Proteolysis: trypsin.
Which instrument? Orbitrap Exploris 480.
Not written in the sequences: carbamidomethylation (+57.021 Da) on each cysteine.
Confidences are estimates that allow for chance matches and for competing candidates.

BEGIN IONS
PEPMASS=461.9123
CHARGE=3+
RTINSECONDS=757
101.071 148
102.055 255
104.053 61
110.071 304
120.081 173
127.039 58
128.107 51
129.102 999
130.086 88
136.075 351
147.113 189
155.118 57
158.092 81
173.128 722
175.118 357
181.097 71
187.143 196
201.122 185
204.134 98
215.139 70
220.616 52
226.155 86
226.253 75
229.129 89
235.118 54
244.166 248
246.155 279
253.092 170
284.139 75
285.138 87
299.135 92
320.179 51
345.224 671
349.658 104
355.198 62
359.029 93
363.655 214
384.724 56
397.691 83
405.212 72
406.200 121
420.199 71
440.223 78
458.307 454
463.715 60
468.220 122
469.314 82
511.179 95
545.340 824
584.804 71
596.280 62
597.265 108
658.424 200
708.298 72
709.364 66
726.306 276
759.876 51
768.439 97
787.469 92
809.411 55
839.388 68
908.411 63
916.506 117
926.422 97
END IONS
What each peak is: y1 +R 175.118, y2 +A 246.155, y3 +V 345.224, y4 +L 458.307, y5 +S 545.340, y6 +L 658.424, y7 +E 787.469, y8 +E 916.506, y10^2 +DH 584.804, b4 468.220, b5 +E 597.265, b5^2 299.135, b6 +E 726.306, b6^2 363.655, b7 +L 839.388, b7^2 420.199, b8 +S 926.422, b8^2 463.715, y1-NH3 158.092, y2-NH3 229.129, b6-H2O 708.298, b8-H2O 908.411, a4 440.223, internal LS-CO 173.128, internal LS 201.122, internal DH 253.092, internal DHEE 511.179, imm. E 102.055, imm. H 110.071
Top hit: SKDHEELSLVAR [99%]
Modified residues: none
Monoisotopic mass: 1382.7154 Da
Bond coverage: 9 of 11
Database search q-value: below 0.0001
Order not fixed by the main ion series: S1-K2, D3-H4